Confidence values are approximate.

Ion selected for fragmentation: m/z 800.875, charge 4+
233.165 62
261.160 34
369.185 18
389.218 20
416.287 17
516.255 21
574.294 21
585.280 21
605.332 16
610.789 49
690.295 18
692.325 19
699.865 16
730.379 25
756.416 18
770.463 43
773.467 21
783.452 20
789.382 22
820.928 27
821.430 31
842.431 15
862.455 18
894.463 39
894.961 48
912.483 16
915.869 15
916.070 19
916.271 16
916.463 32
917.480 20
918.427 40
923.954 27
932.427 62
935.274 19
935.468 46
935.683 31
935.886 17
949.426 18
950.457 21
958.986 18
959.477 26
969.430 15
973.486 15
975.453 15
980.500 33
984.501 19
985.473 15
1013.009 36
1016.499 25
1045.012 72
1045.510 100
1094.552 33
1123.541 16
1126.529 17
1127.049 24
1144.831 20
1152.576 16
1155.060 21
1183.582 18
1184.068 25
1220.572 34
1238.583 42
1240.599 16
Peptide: LFQGQM[Oxidation]NGGYGDEFELSHEKM[Oxidation]PWAGLVK
Estimated probability: 99%
Mods: oxidation on M6 and oxidation on M21; Bond coverage: 17 of 27; Protein's organism: Ectocarpus siliculosus; Residues whose order the peaks leave open: L1-F2, G4-Q5, S17-K20, P22-A24, G25-K28
Peak identities: 416.287 (y(4)); 770.463 (y(7)); 917.480 (y(8)); 699.865 (y(12)++); 756.416 (y(13)++); 820.928 (y(14)++); 894.463 (y(15)++); 958.986 (y(16)++); 1016.499 (y(17)++); 1045.012 (y(18)++); 1126.529 (y(19)++); 1155.060 (y(20)++); 1183.582 (y(21)++); 789.382 (y(21)+++); 1240.599 (y(22)++); 261.160 (b(2)); 389.218 (b(3)); 574.294 (b(5)); 949.426 (b(9)); 950.457 (y(16)-NH3++); 984.501 (y(17)-CH4SO++); 1013.009 (y(18)-CH4SO++); 233.165 (a(2)); 821.430 (y(14)++ isotope); 894.961 (y(15)++ isotope); 1045.510 (y(18)++ isotope)

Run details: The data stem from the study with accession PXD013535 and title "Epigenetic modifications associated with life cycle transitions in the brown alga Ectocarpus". Biological source: Ectocarpus siliculosus. Recorded for this sample: strain: Ec32; material: histones from isolated nuclei; extract: acid-extracted histones, SDS-PAGE gel band, protease digest. Digestion enzyme: trypsin. Instrument = Q Exactive HF-X; fragmentation = HCD.